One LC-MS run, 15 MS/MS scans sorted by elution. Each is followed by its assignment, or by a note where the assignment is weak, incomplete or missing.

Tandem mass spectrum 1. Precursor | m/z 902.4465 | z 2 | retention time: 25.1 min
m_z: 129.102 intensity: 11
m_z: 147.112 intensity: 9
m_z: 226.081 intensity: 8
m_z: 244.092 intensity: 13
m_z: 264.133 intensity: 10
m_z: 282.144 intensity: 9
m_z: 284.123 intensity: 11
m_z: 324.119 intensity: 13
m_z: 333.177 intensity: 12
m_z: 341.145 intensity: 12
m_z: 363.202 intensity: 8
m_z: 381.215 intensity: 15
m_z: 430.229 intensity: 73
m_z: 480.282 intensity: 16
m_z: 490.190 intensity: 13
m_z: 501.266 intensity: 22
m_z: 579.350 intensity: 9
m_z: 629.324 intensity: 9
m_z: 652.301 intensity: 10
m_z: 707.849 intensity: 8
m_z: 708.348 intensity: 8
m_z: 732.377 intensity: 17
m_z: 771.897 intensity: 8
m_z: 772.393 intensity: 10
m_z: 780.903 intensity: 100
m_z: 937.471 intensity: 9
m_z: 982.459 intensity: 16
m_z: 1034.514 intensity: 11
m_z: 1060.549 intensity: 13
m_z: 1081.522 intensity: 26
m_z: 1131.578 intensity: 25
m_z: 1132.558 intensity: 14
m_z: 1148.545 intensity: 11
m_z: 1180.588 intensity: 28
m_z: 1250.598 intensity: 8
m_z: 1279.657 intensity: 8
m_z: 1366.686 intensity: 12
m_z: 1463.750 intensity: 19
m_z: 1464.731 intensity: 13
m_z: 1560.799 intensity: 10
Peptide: QDPPSVVVTS[Formyl]HQAPGEK
Reliability: 55%
Alternative assignments: QDPPSVVVT[Formyl]SHQAPGEK [35%]
Protein: Zinc-alpha-2-glycoprotein (AZGP1, P25311) | Measured neutral mass: 1802.878 Da
Fragment assignments for the leading candidate: y1-H2O at 129.10, y1 at 147.11, b2-H2O at 226.08, b2 at 244.09, internal PPS-H2O at 264.13, internal PPS at 282.14, internal PGE at 284.12, b3-NH3 at 324.12, y3 at 333.18, b3 at 341.15, internal PPSV at 381.22, y4 at 430.23, internal PPSVV at 480.28, y5 at 501.27, internal PPSVVV at 579.35, y6 at 629.32, y14²⁺ at 732.38, y15-H2O²⁺ at 771.90, y15-NH3²⁺ at 772.39, y15²⁺ at 780.90, y9 at 982.46, y10 at 1081.52, y11 at 1180.59, y12 at 1279.66, y13 at 1366.69, y14 at 1463.75, y15 at 1560.80

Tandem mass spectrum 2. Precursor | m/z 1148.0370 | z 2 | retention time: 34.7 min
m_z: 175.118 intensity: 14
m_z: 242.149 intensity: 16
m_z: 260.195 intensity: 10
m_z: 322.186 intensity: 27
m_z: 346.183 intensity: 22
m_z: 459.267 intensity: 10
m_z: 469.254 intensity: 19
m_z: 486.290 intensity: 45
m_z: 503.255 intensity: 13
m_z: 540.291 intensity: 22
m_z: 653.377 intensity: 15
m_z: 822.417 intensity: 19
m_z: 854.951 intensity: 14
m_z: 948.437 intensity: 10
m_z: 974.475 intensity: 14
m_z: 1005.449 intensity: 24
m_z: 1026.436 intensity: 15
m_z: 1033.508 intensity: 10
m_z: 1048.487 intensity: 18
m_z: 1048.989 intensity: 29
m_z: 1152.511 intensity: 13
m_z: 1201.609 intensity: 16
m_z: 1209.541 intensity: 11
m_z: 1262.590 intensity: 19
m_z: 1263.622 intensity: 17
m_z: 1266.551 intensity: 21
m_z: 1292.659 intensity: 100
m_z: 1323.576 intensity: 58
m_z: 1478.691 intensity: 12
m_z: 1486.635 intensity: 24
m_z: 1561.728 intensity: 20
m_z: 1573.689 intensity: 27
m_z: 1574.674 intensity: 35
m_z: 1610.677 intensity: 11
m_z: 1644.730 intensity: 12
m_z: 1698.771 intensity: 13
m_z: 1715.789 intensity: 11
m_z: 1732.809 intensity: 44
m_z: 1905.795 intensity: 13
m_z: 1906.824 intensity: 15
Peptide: AQPWNHGETFTC[Carbamidomethyl]TAAHPELK
Reliability: 90%
Alternative assignments: none close
Precursor error: +2.4 ppm | Measured neutral mass: 2294.059 Da | Peptide ends: one end was not made by the enzyme
Fragment assignments: y2 at 260.20, y4 at 486.29, y18²⁺ at 1048.49, y18²⁺ M+1 at 1048.99, y14 at 1561.73, y15 at 1698.77, b17 at 1906.82

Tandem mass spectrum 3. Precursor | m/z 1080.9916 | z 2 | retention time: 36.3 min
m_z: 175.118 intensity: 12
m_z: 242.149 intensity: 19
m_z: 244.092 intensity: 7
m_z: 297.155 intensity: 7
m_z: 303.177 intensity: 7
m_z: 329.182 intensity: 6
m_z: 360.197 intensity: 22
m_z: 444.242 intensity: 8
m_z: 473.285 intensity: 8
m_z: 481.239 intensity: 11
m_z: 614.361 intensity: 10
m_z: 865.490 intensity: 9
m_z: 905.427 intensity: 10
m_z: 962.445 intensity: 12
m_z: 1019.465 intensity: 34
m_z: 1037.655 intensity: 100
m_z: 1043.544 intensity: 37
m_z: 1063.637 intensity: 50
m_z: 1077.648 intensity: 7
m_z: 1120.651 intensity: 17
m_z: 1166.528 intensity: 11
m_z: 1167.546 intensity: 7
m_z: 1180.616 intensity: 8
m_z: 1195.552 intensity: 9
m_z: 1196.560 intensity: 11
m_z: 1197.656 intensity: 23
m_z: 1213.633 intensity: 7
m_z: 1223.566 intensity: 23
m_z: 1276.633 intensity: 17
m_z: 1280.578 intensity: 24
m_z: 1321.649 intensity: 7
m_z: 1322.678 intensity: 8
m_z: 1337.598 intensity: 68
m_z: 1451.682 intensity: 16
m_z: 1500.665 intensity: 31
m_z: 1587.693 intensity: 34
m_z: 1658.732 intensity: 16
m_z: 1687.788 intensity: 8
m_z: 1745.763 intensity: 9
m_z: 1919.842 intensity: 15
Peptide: LQSSSASYGGGFGGGSC[Carbamidomethyl]QLGGGR[Methyl]
Reliability: 65%
Alternative assignments: none close
Measured neutral mass: 2159.969 Da
Fragment assignments: b2 at 242.15, y3 at 303.18, b3 at 329.18, y4 at 360.20, y5 at 473.29, y9 at 905.43, y10 at 962.45, y11 at 1019.47, y12 at 1166.53, y13 at 1223.57, y14 at 1280.58, y15 at 1337.60, y16 at 1500.67, y17 at 1587.69, y18 at 1658.73, y19 at 1745.76, y21 at 1919.84

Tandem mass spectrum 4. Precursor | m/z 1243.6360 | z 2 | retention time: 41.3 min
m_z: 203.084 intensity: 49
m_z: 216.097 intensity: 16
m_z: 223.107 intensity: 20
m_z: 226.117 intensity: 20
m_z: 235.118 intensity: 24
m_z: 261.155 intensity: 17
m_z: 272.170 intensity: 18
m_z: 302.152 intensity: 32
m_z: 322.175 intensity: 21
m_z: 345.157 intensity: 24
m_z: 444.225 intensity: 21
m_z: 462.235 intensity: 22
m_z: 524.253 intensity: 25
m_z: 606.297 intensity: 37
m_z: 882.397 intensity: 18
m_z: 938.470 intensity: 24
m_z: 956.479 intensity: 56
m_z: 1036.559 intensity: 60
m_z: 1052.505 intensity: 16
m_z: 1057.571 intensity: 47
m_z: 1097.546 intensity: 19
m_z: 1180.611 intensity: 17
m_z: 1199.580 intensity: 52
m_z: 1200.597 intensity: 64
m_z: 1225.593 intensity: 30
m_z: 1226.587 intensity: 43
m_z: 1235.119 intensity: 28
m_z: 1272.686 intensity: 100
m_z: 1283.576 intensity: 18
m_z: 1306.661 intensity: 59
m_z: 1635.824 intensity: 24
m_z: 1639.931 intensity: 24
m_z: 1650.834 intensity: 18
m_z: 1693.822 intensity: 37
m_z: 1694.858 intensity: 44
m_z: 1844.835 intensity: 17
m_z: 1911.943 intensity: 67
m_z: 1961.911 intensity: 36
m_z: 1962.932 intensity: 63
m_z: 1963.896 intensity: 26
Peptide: VFQSLPHENKPLTLS[Formyl]NYQTNK
Reliability: 20%
Alternative assignments: VFQSLPHENKPLTLSNYQT[Formyl]NK [15%]
Measured neutral mass: 2485.257 Da
Fragment assignments for the leading candidate: y2 at 261.16, b4-H2O at 444.23, b4 at 462.24, internal PHENK at 606.30, y7 at 882.40, b8 at 938.47, y16²⁺ at 956.48, b9 at 1052.51, b10 at 1180.61, prec-NH3²⁺ at 1235.12, y11 at 1306.66, y16 at 1911.94

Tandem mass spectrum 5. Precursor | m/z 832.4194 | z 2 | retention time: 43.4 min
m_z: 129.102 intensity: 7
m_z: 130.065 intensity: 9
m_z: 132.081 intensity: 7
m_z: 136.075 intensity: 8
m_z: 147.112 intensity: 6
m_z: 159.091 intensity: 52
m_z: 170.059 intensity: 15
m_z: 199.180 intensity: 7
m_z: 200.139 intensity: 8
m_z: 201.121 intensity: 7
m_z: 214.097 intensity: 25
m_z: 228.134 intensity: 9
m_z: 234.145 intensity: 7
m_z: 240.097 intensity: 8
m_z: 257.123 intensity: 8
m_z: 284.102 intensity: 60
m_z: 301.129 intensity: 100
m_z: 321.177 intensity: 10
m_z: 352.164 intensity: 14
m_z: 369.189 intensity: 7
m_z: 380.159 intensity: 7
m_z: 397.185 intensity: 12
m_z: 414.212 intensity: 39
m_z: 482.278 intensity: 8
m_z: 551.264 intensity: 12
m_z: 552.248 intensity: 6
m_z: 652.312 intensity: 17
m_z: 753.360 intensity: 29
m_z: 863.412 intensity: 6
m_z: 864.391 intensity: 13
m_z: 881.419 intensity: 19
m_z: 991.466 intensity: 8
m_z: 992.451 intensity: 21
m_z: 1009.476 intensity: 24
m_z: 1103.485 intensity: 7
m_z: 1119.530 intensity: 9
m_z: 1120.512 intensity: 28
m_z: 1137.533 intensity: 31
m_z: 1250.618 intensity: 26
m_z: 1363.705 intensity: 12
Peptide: WNLLQQQTTT[Formyl]TSSK
Reliability: 40%
Alternative assignments: WNLLQQQTTTT[Formyl]SSK [40%]
Protein: Keratin, type II cytoskeletal 4 (KRT4, P19013) | Measured neutral mass: 1662.824 Da
Fragment assignments for the leading candidate: y1-H2O at 129.10, y1 at 147.11, imm. W at 159.09, internal NL-CO at 200.14, internal NL at 228.13, y2 at 234.15, internal QQ at 257.12, b2-NH3 at 284.10, b2 at 301.13, y3 at 321.18, b3-NH3 at 397.19, b3 at 414.21, y5 at 551.26, y6 at 652.31, y7 at 753.36, y8-H2O at 863.41, y8-NH3 at 864.39, y8 at 881.42, y9-H2O at 991.47, y9-NH3 at 992.45, y9 at 1009.48, y10-H2O at 1119.53, y10-NH3 at 1120.51, y10 at 1137.53, y11 at 1250.62, y12 at 1363.71

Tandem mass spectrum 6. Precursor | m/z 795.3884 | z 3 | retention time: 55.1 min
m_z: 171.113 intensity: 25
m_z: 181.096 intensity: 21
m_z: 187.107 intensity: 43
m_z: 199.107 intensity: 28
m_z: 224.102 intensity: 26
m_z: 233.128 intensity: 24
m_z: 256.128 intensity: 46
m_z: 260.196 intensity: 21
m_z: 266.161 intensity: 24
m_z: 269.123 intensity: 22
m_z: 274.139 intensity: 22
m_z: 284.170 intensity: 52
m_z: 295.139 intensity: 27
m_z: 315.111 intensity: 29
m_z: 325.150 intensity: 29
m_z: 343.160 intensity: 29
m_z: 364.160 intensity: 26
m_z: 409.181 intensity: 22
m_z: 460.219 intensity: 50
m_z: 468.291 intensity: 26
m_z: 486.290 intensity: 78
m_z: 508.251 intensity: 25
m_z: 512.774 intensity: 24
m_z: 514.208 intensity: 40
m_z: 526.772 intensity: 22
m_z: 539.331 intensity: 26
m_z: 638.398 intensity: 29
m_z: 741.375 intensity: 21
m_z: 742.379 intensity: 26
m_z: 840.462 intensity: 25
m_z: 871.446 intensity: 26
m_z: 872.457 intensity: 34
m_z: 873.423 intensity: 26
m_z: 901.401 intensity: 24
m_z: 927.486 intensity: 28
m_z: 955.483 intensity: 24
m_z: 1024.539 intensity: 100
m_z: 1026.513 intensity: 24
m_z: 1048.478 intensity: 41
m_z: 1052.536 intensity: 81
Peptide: GGPGSAVS[Formyl]PYPTFNPSSDVAALHK
Reliability: 35%
Alternative assignments: none close
Measured neutral mass: 2383.143 Da
Fragment assignments: y2-H2O at 266.16, b4 at 269.12, y2 at 284.17, b6-H2O at 409.18, internal PTFN at 460.22, y4 at 468.29, b7-H2O at 508.25, y10²⁺ at 512.77, y5 at 539.33, y6 at 638.40, y14²⁺ at 742.38, y8 at 840.46, b10 at 901.40, y9 at 927.49, y10 at 1024.54

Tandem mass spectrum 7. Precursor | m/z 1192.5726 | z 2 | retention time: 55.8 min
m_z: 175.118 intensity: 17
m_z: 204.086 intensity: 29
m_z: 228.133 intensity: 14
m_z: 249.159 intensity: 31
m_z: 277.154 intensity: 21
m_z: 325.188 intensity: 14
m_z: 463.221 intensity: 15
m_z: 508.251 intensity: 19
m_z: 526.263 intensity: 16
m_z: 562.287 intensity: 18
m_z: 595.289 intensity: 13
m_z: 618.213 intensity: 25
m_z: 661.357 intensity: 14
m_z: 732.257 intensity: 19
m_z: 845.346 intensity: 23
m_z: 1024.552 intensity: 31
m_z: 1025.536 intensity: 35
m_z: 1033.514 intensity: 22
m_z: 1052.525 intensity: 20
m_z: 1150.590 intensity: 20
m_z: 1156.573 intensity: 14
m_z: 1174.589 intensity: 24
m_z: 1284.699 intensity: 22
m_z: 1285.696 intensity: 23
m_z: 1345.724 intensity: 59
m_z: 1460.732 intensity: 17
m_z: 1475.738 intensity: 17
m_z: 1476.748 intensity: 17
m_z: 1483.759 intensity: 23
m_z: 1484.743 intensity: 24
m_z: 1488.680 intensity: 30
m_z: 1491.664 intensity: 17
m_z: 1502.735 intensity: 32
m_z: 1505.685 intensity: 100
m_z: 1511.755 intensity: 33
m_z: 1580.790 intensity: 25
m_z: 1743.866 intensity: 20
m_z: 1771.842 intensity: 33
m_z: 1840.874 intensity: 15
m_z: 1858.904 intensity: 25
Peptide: GGPGSAVS[Formyl]PYPTFNPSSDVAALHK
Reliability: 25%
Alternative assignments: GGPGSAVSPYPT[Formyl]FNPSSDVAALHK [5%]
Measured neutral mass: 2383.131 Da
Fragment assignments for the leading candidate: b7-H2O at 508.25, b7 at 526.26, y10 at 1024.55, y14 at 1483.76, y16 at 1743.87, y17-H2O at 1840.87, y17 at 1858.90

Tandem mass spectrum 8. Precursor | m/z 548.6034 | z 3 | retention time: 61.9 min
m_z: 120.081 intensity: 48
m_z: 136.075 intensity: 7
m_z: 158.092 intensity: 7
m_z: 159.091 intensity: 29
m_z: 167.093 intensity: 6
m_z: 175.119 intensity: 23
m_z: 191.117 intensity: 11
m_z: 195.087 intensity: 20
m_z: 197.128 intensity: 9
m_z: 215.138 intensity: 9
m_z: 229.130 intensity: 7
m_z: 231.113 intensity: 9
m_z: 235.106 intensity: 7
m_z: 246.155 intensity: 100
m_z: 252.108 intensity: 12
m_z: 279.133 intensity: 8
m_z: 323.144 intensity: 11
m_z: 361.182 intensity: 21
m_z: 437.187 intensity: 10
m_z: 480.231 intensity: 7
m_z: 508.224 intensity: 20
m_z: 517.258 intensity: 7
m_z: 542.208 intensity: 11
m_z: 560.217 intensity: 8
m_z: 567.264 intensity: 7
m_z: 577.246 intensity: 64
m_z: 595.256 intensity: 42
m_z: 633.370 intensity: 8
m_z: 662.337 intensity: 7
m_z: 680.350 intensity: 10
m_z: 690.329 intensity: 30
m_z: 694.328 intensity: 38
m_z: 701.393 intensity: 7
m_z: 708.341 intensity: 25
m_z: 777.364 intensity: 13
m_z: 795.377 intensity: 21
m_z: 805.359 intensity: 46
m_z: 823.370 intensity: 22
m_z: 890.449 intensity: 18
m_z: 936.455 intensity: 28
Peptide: GHGAGGASILT[Formyl]FWDAR
Reliability: 85%
Alternative assignments: none close
Precursor error: +1.9 ppm | Measured neutral mass: 1642.788 Da
Fragment assignments: imm. F at 120.08, y1-NH3 at 158.09, imm. W at 159.09, a2 at 167.09, y1 at 175.12, b2 at 195.09, y2-NH3 at 229.13, y2 at 246.16, b3 at 252.11, b4 at 323.14, y3 at 361.18, b6 at 437.19, a7 at 480.23, b7 at 508.22, a8 at 567.26, b8-H2O at 577.25, b8 at 595.26, a9 at 680.35, b9-H2O at 690.33, y5 at 694.33, b9 at 708.34, y6-H2O at 805.36, y6 at 823.37, y7 at 936.46

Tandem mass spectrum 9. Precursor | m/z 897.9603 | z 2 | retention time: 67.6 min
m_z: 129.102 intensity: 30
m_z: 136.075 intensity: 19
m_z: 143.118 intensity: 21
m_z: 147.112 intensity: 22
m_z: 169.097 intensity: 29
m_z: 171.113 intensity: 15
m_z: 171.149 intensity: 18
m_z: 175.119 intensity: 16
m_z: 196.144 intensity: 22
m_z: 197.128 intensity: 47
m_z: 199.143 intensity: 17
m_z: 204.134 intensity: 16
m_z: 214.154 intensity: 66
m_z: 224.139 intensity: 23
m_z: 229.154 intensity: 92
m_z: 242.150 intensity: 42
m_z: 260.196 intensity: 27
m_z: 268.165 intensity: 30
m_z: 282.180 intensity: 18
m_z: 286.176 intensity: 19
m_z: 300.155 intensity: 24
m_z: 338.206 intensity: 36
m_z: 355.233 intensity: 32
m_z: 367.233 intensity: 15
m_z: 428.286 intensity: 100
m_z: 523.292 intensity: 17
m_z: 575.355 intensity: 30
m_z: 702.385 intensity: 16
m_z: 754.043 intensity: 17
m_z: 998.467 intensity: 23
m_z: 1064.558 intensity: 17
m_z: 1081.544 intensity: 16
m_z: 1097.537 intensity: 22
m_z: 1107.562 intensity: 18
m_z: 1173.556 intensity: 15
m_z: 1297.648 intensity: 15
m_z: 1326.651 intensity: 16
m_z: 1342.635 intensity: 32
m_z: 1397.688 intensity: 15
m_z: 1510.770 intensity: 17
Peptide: QLLADFSC[Carbamidomethyl]NK[Carbamyl]FPAIK
Reliability: 90%
Alternative assignments: none close
Precursor error: -4.1 ppm | Protein: Protein-glutamine gamma-glutamyltransferase E (TGM3, Q08188) | Measured neutral mass: 1793.906 Da
Fragment assignments: y1-H2O at 129.10, y1 at 147.11, a2 at 214.15, b2-H2O at 224.14, b2 at 242.15, y2 at 260.20, internal PAI at 282.18, internal LAD at 300.16, b3-NH3 at 338.21, b3 at 355.23, y4 at 428.29, b5-H2O at 523.29, y5 at 575.36, y9 at 1107.56

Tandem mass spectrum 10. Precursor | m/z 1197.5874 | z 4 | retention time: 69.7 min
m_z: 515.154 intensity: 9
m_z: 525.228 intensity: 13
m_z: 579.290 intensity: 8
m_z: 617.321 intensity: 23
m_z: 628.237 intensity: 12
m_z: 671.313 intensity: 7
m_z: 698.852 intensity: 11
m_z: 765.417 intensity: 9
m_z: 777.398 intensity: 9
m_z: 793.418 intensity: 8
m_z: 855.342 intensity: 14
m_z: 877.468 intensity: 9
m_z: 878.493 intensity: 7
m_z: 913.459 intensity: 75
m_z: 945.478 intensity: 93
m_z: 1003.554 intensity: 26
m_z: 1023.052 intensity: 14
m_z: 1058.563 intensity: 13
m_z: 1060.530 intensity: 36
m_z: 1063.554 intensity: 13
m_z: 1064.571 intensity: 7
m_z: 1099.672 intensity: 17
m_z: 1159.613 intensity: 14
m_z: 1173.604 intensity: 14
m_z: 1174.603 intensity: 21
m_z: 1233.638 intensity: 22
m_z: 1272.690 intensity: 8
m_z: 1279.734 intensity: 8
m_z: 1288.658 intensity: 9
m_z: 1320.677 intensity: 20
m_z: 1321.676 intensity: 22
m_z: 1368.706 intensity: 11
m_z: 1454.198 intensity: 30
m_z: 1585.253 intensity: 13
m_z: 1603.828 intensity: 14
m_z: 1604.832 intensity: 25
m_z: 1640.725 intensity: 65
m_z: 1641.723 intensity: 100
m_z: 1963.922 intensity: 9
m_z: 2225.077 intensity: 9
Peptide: LMNLHQDVVTIM[Oxidation]TNSYEVFKNDGPEIQQQWMLYMIRLDR with an M+2 precursor
Reliability: 10%
Alternative assignments: LM[Oxidation]NLHQDVVTIMTNSYEVFKNDGPEIQQQWMLYMIRLDR with an M+2 precursor [10%]; LMN[Deamidated]LHQDVVTIM[Oxidation]TNSYEVFKNDGPEIQQQWMLYMIRLDR with an M+1 precursor [5%]; LMNLHQDVVTIM[Oxidation]TNSYEVFKN[Deamidated]DGPEIQQQWMLYMIRLDR with an M+1 precursor [5%]
Measured neutral mass: 4786.320 Da (M+2 peak)
Fragment assignments for the leading candidate: y10²⁺ at 698.85, y16²⁺ at 1060.53

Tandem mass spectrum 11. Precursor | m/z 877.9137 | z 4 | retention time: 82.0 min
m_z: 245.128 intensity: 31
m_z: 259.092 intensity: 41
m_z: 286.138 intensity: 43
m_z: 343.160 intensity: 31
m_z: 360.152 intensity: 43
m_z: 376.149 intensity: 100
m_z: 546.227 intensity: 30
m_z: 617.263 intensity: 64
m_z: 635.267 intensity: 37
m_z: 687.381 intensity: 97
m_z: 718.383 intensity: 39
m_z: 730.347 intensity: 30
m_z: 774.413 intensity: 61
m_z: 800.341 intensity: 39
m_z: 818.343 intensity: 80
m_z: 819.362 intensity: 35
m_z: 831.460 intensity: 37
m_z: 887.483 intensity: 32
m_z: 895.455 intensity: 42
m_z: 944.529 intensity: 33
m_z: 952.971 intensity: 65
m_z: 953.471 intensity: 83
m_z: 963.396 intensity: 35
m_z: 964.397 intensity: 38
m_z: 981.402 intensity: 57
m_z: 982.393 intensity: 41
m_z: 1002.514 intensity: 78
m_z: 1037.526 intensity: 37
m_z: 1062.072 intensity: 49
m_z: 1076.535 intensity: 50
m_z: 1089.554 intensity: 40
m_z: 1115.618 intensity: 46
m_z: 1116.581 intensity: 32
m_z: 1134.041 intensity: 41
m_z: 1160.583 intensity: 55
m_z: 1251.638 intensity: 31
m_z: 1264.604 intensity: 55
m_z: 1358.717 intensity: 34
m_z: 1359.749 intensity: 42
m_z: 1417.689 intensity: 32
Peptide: DPFWANSYPYDFVDC[Carbamidomethyl]SAIDKLDLSPWASVK with an M+2 precursor
Reliability: 90%
Alternative assignments: none close
Protein: Lactoperoxidase (LPO, P22079) | Measured neutral mass: 3507.626 Da (M+2 peak)
Fragment assignments: internal PF at 245.13, b3 at 360.15, internal PYD at 376.15, b4 at 546.23, b5 at 617.26, y6 at 687.38, y7 at 774.41, b7-H2O at 800.34, b7 at 818.34, y8 at 887.48, y16²⁺ at 895.46, y17²⁺ at 952.97, y17²⁺ M+1 at 953.47, b8-H2O at 963.40, b8-NH3 at 964.40, b8 at 981.40, y9 at 1002.51, y10 at 1115.62, y12 at 1358.72

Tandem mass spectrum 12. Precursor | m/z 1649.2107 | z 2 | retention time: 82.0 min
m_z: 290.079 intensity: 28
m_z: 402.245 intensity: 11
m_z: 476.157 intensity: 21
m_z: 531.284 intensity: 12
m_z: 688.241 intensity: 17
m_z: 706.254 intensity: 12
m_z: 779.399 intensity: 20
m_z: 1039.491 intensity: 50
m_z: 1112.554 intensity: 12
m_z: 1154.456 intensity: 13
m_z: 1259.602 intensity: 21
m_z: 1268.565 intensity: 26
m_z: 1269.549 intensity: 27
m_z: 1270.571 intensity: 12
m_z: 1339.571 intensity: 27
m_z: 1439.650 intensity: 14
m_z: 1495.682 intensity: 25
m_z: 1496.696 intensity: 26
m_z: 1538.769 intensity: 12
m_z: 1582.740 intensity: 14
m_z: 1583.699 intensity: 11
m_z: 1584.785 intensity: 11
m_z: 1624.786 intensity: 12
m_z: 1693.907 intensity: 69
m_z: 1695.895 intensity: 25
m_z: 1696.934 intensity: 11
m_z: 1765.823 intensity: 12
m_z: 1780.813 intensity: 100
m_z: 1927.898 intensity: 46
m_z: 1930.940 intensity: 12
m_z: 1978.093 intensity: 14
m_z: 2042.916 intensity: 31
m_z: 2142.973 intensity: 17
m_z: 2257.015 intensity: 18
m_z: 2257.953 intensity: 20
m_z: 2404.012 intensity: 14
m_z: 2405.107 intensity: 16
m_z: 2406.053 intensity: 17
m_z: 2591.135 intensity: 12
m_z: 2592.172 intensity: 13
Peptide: C[Carbamidomethyl]EWTEWFDVDFPTSGVAGGDMETFENIR with an M+2 precursor
Reliability: 99%
Alternative assignments: none close
Protein: Mucin-5B (MUC5B, Q9HC84) | Measured neutral mass: 3296.407 Da (M+2 peak)
Fragment assignments: b2 at 290.08, y3 at 402.25, b3 at 476.16, y4 at 531.28, b5-H2O at 688.24, b5 at 706.25, y6 at 779.40, y8 at 1039.49, y11 at 1268.57, y12 at 1339.57, y14 at 1495.68, y14 M+1 at 1496.70, y15 at 1582.74, y17 at 1780.81, y18 at 1927.90, y19 at 2042.92, y21 at 2257.02

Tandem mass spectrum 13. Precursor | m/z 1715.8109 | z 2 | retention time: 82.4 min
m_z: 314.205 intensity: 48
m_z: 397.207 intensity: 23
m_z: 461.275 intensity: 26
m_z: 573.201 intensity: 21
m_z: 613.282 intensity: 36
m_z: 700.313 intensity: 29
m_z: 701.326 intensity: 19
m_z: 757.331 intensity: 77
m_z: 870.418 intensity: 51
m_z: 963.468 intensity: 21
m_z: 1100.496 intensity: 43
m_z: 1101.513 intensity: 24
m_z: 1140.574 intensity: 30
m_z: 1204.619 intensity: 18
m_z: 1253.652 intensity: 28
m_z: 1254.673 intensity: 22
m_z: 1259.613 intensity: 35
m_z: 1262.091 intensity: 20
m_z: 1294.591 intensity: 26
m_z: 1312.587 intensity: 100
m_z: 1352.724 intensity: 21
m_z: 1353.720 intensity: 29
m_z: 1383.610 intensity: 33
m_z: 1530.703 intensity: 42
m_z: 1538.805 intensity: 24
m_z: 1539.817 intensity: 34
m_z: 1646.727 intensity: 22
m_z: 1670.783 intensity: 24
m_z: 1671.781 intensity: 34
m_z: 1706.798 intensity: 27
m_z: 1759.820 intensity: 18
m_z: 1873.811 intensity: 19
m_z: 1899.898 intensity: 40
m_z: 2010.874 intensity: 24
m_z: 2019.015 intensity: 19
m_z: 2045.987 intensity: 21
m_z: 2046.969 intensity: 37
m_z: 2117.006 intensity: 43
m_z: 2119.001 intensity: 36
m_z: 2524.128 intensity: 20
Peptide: SLLFMQWGQIVDHDLDFAPDTELGSSEYSK with an M+2 precursor
Reliability: 98%
Alternative assignments: none close
Protein: Lactoperoxidase (LPO, P22079) | Measured neutral mass: 3429.607 Da (M+2 peak)
Fragment assignments: b3 at 314.21, y3 at 397.21, b4 at 461.28, y5 at 613.28, y6 at 700.31, y7 at 757.33, y8 at 870.42, b8 at 963.47, y10 at 1100.50, b10 at 1204.62, y23²⁺ at 1262.09, y12-H2O at 1294.59, y12 at 1312.59, y13 at 1383.61, y14 at 1530.70, b14 at 1670.78, b14 M+1 at 1671.78, y17 at 1873.81, y18 at 2010.87, b17 at 2045.99, b18 at 2117.01

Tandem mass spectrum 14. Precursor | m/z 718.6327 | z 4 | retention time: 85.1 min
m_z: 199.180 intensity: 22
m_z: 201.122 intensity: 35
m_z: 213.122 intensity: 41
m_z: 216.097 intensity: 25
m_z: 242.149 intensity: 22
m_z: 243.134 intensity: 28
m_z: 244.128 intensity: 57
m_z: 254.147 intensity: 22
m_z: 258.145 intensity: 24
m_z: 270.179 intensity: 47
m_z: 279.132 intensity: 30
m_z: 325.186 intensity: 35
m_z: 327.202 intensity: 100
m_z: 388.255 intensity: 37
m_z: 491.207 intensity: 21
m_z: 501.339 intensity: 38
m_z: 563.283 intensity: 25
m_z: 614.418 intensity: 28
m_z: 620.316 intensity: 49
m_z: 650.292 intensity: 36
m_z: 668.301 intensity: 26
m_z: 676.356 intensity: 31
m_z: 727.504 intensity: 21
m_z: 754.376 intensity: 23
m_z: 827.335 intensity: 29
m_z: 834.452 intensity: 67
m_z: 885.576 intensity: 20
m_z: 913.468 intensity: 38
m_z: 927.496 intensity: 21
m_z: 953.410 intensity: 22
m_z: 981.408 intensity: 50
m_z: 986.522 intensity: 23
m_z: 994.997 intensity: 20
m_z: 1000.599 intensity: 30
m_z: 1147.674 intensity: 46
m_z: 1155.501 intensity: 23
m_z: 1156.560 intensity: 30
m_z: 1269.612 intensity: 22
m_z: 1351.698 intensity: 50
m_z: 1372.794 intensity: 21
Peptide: HVGTEGSMAT[Formyl]VGLSQQLFDSALLLLQK
Reliability: 20%
Alternative assignments: HVGTEGS[Formyl]MATVGLSQQLFDSALLLLQK [5%]; HVGT[Formyl]EGSMATVGLSQQLFDSALLLLQK [5%]
Measured neutral mass: 2870.502 Da
Fragment assignments for the leading candidate: y2-NH3 at 258.15, internal VGL at 270.18, y3 at 388.26, b10-H2O²⁺ at 491.21, y4 at 501.34, y5 at 614.42, b7-H2O at 650.29, b7 at 668.30, y6 at 727.50, y8 at 885.58, b10-H2O at 981.41, y9 at 1000.60, y10 at 1147.67, b12 at 1155.50

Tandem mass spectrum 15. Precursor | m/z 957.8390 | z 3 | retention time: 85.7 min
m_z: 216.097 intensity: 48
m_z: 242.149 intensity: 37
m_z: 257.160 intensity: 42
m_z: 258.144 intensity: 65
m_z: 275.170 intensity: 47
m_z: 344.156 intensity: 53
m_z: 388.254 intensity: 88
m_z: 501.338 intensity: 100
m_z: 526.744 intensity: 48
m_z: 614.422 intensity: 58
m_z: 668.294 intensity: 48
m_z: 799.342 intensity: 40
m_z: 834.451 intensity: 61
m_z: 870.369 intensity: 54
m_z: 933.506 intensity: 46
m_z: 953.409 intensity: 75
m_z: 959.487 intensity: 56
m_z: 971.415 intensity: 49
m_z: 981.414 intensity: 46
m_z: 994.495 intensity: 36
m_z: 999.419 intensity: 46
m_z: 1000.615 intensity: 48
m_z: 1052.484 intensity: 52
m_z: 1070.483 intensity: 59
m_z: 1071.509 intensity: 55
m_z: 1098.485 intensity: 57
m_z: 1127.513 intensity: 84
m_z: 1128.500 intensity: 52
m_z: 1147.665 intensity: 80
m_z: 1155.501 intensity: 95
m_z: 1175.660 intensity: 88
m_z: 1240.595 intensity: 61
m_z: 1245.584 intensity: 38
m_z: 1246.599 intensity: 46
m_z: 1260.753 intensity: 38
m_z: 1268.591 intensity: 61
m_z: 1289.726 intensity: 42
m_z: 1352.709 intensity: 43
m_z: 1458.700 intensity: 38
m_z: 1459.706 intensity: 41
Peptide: no peptide assigned
Measured neutral mass: 2870.495 Da

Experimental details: The sample derives from Homo sapiens. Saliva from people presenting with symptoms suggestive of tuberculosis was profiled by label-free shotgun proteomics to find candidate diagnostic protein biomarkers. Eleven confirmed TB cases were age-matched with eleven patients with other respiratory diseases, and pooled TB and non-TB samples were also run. Recorded for this sample: material: saliva. Protein digestion was performed with trypsin. Acquisition: HCD on Q Exactive.